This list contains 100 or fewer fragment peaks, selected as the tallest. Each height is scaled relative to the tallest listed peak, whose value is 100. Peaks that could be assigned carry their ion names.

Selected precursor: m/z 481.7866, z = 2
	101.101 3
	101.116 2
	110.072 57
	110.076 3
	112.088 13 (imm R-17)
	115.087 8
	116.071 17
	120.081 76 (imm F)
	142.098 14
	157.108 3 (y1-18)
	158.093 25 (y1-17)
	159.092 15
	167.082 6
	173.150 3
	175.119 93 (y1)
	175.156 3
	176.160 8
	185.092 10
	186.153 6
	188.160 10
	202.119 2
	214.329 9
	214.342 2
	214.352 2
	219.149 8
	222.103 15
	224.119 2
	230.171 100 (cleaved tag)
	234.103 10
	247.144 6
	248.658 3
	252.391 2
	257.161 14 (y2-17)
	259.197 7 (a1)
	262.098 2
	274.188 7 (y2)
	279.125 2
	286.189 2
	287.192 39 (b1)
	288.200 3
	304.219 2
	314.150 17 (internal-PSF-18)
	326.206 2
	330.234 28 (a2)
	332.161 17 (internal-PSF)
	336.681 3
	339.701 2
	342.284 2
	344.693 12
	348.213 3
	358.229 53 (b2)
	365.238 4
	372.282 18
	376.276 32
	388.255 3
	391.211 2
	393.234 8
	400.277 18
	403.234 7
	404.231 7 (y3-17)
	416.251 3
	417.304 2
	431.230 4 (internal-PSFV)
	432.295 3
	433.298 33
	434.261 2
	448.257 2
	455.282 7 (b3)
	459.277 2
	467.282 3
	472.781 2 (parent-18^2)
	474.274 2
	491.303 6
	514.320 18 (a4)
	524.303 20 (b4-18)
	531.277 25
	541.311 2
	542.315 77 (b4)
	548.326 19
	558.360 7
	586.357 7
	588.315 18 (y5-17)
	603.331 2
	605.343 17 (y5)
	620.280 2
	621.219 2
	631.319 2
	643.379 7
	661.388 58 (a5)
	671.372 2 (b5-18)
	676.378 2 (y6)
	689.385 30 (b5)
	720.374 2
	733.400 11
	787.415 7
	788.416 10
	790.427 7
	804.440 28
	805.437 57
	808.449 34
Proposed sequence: [+229.1629]-GAPSFVR [98%]
Mods: a TMT 6/10/11-plex tag on the N-terminus
Formula: C41[13C]4H72N11[15N]O11
Monoisotopic mass: 961.5548 Da
Precursor mass error: +4.0 ppm
Explained intensity: 54%
Backbone bonds with an ion: 6 of 6
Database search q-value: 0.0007
Taxon: Mus musculus
Residues whose order the peaks leave open: none

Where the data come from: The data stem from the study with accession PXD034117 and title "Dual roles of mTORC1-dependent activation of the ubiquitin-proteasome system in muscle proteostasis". In terms of species, the sample is from Mus musculus. Sample details: material: skeletal muscle. Digest: trypsin. Instrument of acquisition: Q Exactive HF.